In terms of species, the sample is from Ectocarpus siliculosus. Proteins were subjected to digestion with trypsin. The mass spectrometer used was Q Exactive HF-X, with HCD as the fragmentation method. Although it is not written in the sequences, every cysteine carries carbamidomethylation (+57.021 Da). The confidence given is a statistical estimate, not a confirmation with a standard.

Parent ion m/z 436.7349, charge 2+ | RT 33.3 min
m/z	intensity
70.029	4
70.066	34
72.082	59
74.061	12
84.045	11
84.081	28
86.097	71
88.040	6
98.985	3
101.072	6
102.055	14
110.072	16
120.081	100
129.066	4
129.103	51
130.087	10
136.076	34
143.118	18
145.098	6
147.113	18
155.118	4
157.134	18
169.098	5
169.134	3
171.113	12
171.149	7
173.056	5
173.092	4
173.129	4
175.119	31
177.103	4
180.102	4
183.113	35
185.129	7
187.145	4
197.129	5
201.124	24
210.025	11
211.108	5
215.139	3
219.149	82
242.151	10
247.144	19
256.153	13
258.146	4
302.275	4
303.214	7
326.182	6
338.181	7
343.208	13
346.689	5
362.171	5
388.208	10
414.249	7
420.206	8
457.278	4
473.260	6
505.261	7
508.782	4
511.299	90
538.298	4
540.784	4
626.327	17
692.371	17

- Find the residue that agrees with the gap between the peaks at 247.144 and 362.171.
  The gap amounts to 115.027; the matching residue is aspartate (D) at residue mass 115.027.

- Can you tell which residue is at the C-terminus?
  R (arginine).

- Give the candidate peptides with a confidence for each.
  FVDPAPAR (98%)

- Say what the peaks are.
  70.066: immonium P | 72.082: immonium V | 88.040: immonium D | 120.081: immonium F | 169.098: PA internal | 175.119: y1 | 219.149: a2 | 247.144: b2 | 256.153: y5 2+ | 326.182: y3-NH3 | 343.208: y3 | 362.171: b3 | 414.249: y4 | 511.299: y5 | 626.327: y6

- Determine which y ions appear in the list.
  y1, y3, y4, y5 and y6.

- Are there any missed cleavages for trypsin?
  No missed cleavages.

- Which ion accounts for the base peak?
  m/z 120.081 is due to immonium F, that is, the immonium ion of phenylalanine.

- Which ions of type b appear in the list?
  b2 and b3.